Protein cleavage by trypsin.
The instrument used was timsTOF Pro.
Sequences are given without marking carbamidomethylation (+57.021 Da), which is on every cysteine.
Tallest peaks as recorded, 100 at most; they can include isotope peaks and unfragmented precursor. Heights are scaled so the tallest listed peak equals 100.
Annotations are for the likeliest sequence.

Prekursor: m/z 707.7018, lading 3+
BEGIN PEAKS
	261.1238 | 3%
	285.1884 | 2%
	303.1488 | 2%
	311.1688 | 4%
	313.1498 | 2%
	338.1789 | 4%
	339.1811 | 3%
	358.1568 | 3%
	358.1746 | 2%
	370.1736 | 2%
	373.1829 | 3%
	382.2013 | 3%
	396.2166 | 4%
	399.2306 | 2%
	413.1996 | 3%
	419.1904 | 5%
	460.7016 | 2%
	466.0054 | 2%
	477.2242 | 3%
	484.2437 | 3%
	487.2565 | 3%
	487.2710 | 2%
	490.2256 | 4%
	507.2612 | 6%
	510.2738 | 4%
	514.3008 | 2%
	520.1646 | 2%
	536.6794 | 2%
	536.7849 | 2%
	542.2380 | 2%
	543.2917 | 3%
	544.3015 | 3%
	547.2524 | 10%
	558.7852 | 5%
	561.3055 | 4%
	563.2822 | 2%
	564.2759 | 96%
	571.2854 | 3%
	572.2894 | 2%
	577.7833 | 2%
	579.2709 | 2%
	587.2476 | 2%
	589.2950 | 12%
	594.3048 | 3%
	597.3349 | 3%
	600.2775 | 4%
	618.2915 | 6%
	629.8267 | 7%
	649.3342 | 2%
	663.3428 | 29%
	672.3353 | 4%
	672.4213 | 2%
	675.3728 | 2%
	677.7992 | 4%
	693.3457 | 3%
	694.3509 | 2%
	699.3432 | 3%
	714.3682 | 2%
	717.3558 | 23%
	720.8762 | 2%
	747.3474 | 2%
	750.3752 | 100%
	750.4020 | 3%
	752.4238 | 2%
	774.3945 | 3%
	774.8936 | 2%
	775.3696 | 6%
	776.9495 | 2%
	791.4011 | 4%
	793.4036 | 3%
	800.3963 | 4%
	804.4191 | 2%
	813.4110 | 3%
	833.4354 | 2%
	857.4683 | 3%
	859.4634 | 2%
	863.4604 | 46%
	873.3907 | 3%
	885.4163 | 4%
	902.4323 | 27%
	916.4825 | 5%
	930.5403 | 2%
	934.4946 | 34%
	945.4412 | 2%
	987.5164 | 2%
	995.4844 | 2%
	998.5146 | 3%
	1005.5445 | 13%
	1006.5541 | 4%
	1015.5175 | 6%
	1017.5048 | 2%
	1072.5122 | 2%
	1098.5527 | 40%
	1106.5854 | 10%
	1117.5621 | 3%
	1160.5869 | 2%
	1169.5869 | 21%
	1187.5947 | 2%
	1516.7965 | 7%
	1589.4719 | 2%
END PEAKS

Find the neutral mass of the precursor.
2120.084 Da = 3 × (m/z − 1.00728).

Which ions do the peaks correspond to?
mz,ion
338.1789,y2
564.2759,y4
663.3428,y5
750.3752,y6
863.4604,y7
934.4946,y8
1106.5854,y10
419.1904,b4
589.2950,b6
717.3558,b7
902.4323,b9
1015.5175,b10
1187.5947,b12
547.2524,y4-17
916.4825,y8-18
987.5164,y9-18
571.2854,b6-18
699.3432,b7-18
1098.5527,b11-18
1169.5869,b12-18
413.1996,internal SVPE
572.2894,b6-18+i

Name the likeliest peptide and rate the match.
#1 VGFDGLQGQITAALSVPEYR	0.99

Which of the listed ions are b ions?
b4, b6, b7, b9, b10 and b12.